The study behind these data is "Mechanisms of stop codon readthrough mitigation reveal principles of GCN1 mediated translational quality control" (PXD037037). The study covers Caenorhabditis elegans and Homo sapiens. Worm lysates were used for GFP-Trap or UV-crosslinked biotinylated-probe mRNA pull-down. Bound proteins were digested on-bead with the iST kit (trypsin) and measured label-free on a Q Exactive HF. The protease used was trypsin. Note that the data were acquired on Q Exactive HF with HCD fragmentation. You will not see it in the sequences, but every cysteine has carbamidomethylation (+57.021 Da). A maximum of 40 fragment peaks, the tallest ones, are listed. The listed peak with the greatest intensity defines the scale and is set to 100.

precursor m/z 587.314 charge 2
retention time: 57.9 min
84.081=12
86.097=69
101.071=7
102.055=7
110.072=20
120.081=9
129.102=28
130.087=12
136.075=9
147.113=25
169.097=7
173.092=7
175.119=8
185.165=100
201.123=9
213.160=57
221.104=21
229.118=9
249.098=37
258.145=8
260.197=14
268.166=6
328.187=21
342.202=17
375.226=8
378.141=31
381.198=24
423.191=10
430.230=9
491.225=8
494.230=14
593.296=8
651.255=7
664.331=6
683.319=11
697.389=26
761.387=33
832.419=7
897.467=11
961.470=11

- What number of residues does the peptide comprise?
  11 amino acid residues.

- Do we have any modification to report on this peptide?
  Yes, modified as follows: oxidation on M9.

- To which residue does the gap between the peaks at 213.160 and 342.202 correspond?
  Between the peaks lies a gap of 129.042, matching glutamate (E), for which the residue mass is 129.043.

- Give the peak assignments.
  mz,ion
147.113,y1
423.191,y3
494.230,y4
593.296,y5
664.331,y6
761.387,y7
381.198,y7²⁺
832.419,y8
961.470,y9
213.160,b2
342.202,b3
129.102,y1-H2O
130.087,y1-NH3
258.145,y2-H2O
430.230,y4-CH4SO
697.389,y7-CH4SO
897.467,y9-CH4SO
185.165,a2
169.097,internal AP
201.123,internal VE-CO
229.118,internal VE
268.166,internal PAV
84.081,immonium K-NH3
86.097,immonium L/I
102.055,immonium E

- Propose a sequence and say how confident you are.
  LVEAPAVAM[Oxidation]EK (0.99)